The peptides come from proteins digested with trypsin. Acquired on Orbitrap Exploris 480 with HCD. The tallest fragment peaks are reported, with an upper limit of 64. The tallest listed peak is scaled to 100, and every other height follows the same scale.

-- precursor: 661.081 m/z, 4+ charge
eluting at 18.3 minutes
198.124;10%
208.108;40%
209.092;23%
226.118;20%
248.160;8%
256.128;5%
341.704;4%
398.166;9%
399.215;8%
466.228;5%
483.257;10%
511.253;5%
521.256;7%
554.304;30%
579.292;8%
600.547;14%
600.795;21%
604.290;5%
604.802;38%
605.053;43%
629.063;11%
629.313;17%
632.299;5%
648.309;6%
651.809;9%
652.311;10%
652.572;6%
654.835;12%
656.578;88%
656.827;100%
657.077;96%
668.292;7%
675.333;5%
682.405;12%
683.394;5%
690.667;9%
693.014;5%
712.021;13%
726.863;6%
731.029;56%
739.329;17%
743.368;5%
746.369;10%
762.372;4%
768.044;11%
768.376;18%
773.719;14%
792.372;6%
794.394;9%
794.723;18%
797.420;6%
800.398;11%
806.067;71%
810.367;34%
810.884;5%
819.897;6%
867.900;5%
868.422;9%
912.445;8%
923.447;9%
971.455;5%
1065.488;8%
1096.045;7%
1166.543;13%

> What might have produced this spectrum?
QPPQGGGQRPWGSPGGGKDDKPQGPR 0.99

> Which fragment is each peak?
a2 at 198.124; b2-H2O at 208.108; b2-NH3 at 209.092; b2 at 226.118; y6^2 at 341.704; y7^2 at 399.215; y5 at 554.304; y17^3 at 579.292; b7-H2O at 604.290; y24^4 at 604.802; y24^4 iso1 at 605.053; y25^4 at 629.063; y25^4 iso1 at 629.313; y13^2 at 654.835; prec-H2O^4 at 656.578; prec-NH3^4 at 656.827; prec-NH3^4 iso1 at 657.077; y6 at 682.405; y20^3 at 693.014; y21^3 at 712.021; y15^2 at 726.863; y22^3 at 731.029; y23^3 at 773.719; b17-H2O^2 at 792.372; y7 at 797.420; y24^3 at 806.067; y16-H2O^2 at 810.884; y16^2 at 819.897; y17^2 at 868.422; y8 at 912.445; b20-H2O^2 at 971.455; y22^2 at 1096.045